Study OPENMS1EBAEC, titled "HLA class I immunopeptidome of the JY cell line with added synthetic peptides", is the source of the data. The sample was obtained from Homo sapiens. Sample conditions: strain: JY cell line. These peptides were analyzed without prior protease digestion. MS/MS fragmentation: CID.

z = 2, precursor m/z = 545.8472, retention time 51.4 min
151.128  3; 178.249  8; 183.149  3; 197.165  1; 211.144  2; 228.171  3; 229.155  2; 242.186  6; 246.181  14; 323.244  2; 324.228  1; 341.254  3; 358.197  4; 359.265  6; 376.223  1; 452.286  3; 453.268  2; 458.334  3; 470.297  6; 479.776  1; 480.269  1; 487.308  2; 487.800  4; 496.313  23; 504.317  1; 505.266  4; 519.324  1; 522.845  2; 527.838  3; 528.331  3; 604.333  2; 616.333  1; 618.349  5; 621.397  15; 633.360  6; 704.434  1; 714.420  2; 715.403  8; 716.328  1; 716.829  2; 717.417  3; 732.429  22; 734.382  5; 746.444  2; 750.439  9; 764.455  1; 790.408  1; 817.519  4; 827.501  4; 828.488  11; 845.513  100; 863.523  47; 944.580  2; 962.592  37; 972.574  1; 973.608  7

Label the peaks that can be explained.
246.181 y2
359.265 y3
458.334 y4
621.397 y5
750.439 y6
863.523 y7
962.592 y8
228.171 b2
341.254 b3
470.297 b4
633.360 b5
732.429 b6
845.513 b7
973.608 b8
487.308 b8 2+
229.155 y2-NH3
944.580 y8-H2O
211.144 b2-NH3
323.244 b3-H2O
324.228 b3-NH3
452.286 b4-H2O
453.268 b4-NH3
616.333 b5-NH3
714.420 b6-H2O
715.403 b6-NH3
827.501 b7-H2O
828.488 b7-NH3
704.434 a6
817.519 a7
242.186 int IK
376.223 int YVI
504.317 int YVIK
505.266 int VLEY

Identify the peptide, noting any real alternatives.
1) KVLEYVIKV (99%)

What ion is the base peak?
mz=845.513; ion=b7; description=the first 7 residues (KVLEYVI), charge 1+